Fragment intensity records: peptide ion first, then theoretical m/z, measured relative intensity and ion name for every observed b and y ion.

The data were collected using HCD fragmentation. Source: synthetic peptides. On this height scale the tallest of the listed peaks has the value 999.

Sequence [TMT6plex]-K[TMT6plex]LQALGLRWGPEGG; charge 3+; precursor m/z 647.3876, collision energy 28
133.061	94	y2
294.218	283	b1++
350.760	302	b2++
359.156	245	y4
414.789	999	b3++
416.178	132	y5
450.308	754	b4++
506.850	641	b5++
535.360	245	b6++
587.428	57	b1
591.902	207	b7++
602.257	170	y6
669.953	377	b8++
791.503	113	b10++
904.551	132	b12++
928.464	358	y9
1041.548	226	y10
1112.585	207	y11
1240.643	75	y12
1353.727	57	y13

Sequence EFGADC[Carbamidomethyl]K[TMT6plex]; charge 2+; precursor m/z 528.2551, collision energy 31
277.118	80	b2
334.140	80	b3
361.689	70	y4++
376.276	549	y1
390.200	70	y5++
463.734	30	y6++
536.306	759	y2
651.333	999	y3
722.370	150	y4
779.392	659	y5

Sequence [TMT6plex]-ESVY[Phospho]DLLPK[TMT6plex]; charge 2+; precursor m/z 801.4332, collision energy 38
359.213	210	b1
376.276	100	y1
446.245	130	b2
473.328	999	y2
545.313	90	b3
586.413	90	y3
699.497	100	y4
788.343	40	b4
814.524	20	y5
903.370	270	b5
1016.454	170	b6
1057.553	20	y6
1129.538	150	b7
1243.654	20	y8

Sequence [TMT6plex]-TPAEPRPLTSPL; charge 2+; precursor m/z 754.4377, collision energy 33
229.155	280	y2
316.187	60	y3
331.218	999	b1
441.256	70	b6++
499.308	50	b3
546.324	10	b8++
589.332	20	y11++
596.848	30	b9++
627.371	60	y6
628.350	589	b4
640.364	80	b10++
688.890	30	b11++
880.525	519	y8
1009.568	20	y9
1080.605	20	y10
1177.658	450	y11
1279.721	50	b10

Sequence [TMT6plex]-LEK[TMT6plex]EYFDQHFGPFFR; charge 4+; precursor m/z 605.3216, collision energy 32
175.119	40	y1
283.658	20	y4++
322.187	10	y2
343.254	10	b1
415.281	20	b3++
454.232	120	y7++
479.802	80	b4++
518.262	80	y8++
550.296	200	b9+++
561.334	110	b5++
566.309	120	y4
599.319	70	b10+++
618.326	80	b11+++
623.330	480	y5
634.868	70	b6++
692.382	999	b7++
699.700	20	b13+++
748.723	20	b14+++
756.411	679	b8++
770.398	380	y6
824.940	50	b9++
907.457	40	y7

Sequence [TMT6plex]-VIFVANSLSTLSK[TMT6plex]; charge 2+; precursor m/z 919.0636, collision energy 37
329.239	999	b1
376.276	300	y1
442.323	799	b2
463.308	440	y2
576.392	200	y3
589.391	859	b3
677.440	200	y4
688.460	519	b4
759.497	280	b5
764.472	350	y5
873.540	170	b6
877.556	150	y6
960.572	160	b7
964.588	180	y7
1073.656	60	b8
1078.631	220	y8
1149.668	360	y9
1160.688	70	b9
1248.736	160	y10
1261.735	20	b10
1374.819	20	b11
1395.804	180	y11
1461.851	20	b12
1508.889	140	y12

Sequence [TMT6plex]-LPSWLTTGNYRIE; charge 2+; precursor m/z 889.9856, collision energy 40
148.060	20	y1
261.145	40	y2
343.254	999	b1
417.246	60	y3
440.307	30	b2
527.339	110	b3
580.309	70	y4
694.352	30	y5
713.418	160	b4
751.373	100	y6
759.917	60	b11++
826.502	100	b5
852.421	90	y7
927.550	30	b6
953.469	140	y8
1028.598	10	b7
1066.553	110	y9
1085.619	20	b8
1199.662	30	b9
1252.632	50	y10
1339.664	40	y11
1362.725	10	b10
1436.717	350	y12

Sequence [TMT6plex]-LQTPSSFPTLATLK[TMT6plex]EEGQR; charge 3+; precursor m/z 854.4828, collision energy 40
175.119	350	y1
303.178	30	y2
343.254	749	b1
360.199	500	y3
471.313	999	b2
489.242	270	y4
544.817	60	y7++
572.361	849	b3
595.341	90	y8++
618.284	110	y5
630.859	50	y9++
687.401	50	y10++
756.445	230	b5
786.451	350	y12++
843.477	579	b6
859.986	70	y13++
903.502	40	y14++
947.018	40	y15++
975.542	180	y6
990.546	480	b7
995.544	170	y16++
1037.103	40	b15++
1046.068	60	y17++
1087.599	40	b8
1088.626	150	y7
1101.625	40	b16++
1188.646	80	b9
1189.674	300	y8
1194.165	60	b18++
1260.711	380	y9
1372.767	40	b11
1373.795	180	y10
1474.843	160	y11
1571.895	509	y12
1718.964	80	y13
1805.996	40	y14
1893.028	50	y15
1990.081	70	y16

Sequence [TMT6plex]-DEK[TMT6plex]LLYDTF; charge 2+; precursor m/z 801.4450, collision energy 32
267.134	20	y2
345.197	50	b1
472.794	100	b4++
474.240	30	b2
529.337	220	b5++
610.868	170	b6++
668.382	999	b7++
718.906	170	b8++
831.498	20	b3
944.582	30	b4
1057.666	40	b5
1128.650	20	y7
1220.729	10	b6
1257.693	40	y8
1335.756	20	b7

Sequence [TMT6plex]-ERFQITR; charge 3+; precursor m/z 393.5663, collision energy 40
175.119	999	y1
258.161	320	b2++
276.167	490	y2
331.695	80	b3++
359.213	370	b1
389.251	410	y3
395.724	330	b4++
410.743	100	y6++
452.266	30	b5++
515.314	20	b2
517.309	300	y4
662.382	160	b3
664.378	300	y5
790.441	40	b4

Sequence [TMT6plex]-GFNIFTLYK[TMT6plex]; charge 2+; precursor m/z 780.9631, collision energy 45
287.192	370	b1
376.276	290	y1
377.239	10	y4++
434.260	310	b2
539.339	240	y2
548.303	999	b3
652.423	110	y3
661.387	360	b4
753.471	100	y4
808.456	250	b5
900.539	70	y5
909.503	140	b6
1013.623	10	y6
1022.587	30	b7

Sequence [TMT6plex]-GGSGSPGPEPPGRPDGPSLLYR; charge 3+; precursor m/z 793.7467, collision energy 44
175.119	739	y1
287.192	150	b1
338.182	150	y2
344.213	140	b2
431.245	220	b3
451.266	90	y3
488.267	490	b4
509.272	20	y9++
564.350	60	y4
575.299	879	b5
651.382	20	y5
664.359	40	y12++
672.351	40	b6
712.886	120	y13++
729.373	609	b7
730.378	160	b14++
748.435	70	y6
787.892	70	b15++
805.457	999	y7
816.402	40	b16++
920.484	50	y8
955.468	170	b9
1017.536	210	y9